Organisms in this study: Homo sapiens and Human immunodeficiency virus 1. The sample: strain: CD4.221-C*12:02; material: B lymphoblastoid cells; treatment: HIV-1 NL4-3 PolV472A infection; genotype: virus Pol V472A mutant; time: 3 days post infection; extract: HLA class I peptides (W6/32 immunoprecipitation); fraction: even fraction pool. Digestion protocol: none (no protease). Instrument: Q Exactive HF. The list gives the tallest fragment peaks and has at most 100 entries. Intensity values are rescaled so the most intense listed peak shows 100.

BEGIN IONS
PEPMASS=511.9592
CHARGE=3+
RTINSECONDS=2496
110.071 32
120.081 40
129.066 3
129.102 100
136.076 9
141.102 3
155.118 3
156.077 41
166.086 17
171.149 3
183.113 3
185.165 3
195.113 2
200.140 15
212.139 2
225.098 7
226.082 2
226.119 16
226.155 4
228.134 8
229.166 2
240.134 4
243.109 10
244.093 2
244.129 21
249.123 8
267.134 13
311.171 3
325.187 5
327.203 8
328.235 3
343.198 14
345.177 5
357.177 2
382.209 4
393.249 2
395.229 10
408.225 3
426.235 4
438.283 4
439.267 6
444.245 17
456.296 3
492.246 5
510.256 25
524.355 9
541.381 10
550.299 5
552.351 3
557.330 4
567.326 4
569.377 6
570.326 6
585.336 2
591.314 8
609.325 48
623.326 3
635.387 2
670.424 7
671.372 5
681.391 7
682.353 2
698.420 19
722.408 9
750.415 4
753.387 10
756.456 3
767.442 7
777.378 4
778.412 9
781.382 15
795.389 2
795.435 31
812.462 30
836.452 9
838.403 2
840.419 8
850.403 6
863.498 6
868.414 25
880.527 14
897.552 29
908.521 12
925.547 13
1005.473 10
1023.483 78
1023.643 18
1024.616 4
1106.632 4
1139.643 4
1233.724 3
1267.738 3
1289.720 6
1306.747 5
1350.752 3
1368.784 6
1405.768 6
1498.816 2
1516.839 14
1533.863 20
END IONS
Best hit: KAKQIENIVDKTF
P(correct): 0.99
Mods: none | Chemical formula: C69H116N18O21 | Theoretical neutral mass: 1532.8562 Da | Mass error: -0.3 ppm | Matched intensity: 45% | Cleavages seen: 12 of 12 | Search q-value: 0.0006 | Species: Homo sapiens | Neutral mass: 1532.856 Da | Stretches of unproven order: none
Fragment ions:
120.081 → imm. F
166.086 → y1
183.113 → b2-NH3
200.140 → b2
249.123 → y2-H2O
267.134 → y2
327.203 → int. NIV
328.235 → b3
343.198 → int. VDK
345.177 → int. DKT
357.177 → int. IEN
395.229 → y3
438.283 → b4-H2O
439.267 → b4-NH3
444.245 → int. VDKT
456.296 → b4
492.246 → y4-H2O
510.256 → y4
541.381 → a5
552.351 → b5-NH3
569.377 → b5
570.326 → b10^2
591.314 → y5-H2O
609.325 → y5
670.424 → a6
681.391 → b6-NH3
698.420 → b6
722.408 → y6
795.435 → b7-NH3
812.462 → b7
836.452 → y7
897.552 → a8
908.521 → b8-NH3
925.547 → b8
1024.616 → b9
1139.643 → b10
1267.738 → b11
1368.784 → b12
1405.768 → y12
1533.863 → p